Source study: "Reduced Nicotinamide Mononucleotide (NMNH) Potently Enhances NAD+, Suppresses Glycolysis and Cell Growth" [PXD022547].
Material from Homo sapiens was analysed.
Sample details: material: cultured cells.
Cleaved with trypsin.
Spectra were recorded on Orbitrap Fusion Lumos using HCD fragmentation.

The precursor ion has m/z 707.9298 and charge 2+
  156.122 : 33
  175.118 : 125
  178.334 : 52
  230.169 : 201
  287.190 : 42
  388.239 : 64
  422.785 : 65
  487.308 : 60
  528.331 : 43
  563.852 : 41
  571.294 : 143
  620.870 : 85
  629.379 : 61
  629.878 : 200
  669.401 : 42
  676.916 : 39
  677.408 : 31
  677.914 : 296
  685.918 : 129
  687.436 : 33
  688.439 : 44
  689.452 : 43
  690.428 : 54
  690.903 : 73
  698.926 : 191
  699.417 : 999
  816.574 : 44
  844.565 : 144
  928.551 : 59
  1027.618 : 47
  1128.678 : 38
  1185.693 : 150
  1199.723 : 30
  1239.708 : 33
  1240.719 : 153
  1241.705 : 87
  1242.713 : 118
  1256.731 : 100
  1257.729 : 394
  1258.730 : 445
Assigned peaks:
- 175.118: y1
- 571.294: y5
- 928.551: y6
- 1027.618: y7
- 1128.678: y8
- 287.190: b1
- 388.239: b2
- 487.308: b3
- 844.565: b4
- 422.785: b4(2+)
- 528.331: b6(2+)
- 563.852: b7(2+)
- 620.870: b8(2+)
- 816.574: a4
- 698.926: precursor-H2O(2+)
- 699.417: precursor-NH3(2+)
- 230.169: whole tag
Shortlist:
  (tmt)-GTVK(tmt)PNANR (99%)
Modified residues: a TMT 6/10/11-plex tag on the N-terminus and a TMT 6/10/11-plex tag on K4
Molecular formula: C55[13C]8H109N17[15N]2O17
Intensity explained: 47%
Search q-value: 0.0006
Protein match: Galectin-3 (LGALS3, P17931)
Location: 136-144
Taxon: Homo sapiens
Precursor neutral mass: 1413.845 Da
Peptide ends: one end was not made by the enzyme
Residues whose order the peaks leave open: P5-N6